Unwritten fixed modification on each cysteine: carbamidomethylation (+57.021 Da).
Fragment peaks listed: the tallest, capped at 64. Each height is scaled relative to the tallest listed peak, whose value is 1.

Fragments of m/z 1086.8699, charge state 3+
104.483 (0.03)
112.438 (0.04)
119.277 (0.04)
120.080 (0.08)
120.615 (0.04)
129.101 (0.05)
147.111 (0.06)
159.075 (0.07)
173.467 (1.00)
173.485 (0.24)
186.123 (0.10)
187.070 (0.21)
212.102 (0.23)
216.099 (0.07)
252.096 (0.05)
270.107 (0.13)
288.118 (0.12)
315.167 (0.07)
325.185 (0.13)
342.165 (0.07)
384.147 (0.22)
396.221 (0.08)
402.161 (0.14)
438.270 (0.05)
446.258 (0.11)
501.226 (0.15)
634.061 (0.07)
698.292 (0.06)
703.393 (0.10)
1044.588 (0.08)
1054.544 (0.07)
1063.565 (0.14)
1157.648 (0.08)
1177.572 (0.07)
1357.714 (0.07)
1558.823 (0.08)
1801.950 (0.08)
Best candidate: DATNVGDEGGFAPNILENSEALELVKEAIDK [fairly high, 90%]
Elemental formula: C140H224N36O53
Calculated monoisotopic mass: 3257.5939 Da
Explained intensity: 43%
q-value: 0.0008
Protein match: Gamma-enolase (ENO2, P09104)
Residues: 203-233
Measured neutral mass: 3257.588 Da
Residues the ladder does not order: D1-A2, G6-E17, N18-L22, E23-V25, K26-E27, A28-D30
Annotated peaks:
ion	m/z
y(1)	147.111
y(4)	446.258
y(6)	703.393
y(9)	1044.588
y(14)	1558.823
b(2)	187.070
b(3)	288.118
b(4)	402.161
b(5)	501.226
y(1)-18	129.101
y(19)-17^2+	1054.544
b(3)-18	270.107
b(4)-18	384.147
a(2)	159.075
internal PNI	325.185
internal APNI	396.221
internal PNIL	438.270
imm. F	120.080

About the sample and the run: Organism of origin: Homo sapiens. Sample conditions: material: brain, cerebellar vermis; hemisphere: right; extract: TiO2 phosphopeptide enrichment. Peptides were generated by digestion with trypsin. The fragmentation method was HCD, and the measurements were made on Orbitrap Fusion.